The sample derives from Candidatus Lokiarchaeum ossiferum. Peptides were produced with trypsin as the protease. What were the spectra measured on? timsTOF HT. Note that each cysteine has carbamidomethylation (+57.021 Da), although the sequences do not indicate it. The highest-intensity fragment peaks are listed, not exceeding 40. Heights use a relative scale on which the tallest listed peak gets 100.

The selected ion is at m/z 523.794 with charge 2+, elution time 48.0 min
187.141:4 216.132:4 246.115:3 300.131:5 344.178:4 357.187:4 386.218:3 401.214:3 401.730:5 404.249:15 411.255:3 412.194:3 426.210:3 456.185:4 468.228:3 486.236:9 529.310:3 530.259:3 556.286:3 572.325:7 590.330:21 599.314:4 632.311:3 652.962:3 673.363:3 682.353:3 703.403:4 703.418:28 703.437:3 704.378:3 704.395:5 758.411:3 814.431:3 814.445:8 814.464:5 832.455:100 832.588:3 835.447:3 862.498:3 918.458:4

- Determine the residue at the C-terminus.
  Lysine [K].

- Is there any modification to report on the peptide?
  No modification to report.

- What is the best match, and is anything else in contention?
  TLEIWGISK
How sure: 98%

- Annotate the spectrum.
  187.141 (a2), 216.132 (y2-18), 344.178 (b3), 404.249 (y4), 486.236 (EIWG internal), 572.325 (y5-18), 590.330 (y5), 682.353 (b6-18), 703.418 (y6), 814.445 (y7-18), 832.455 (y7)

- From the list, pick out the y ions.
  y4, y5, y6 and y7.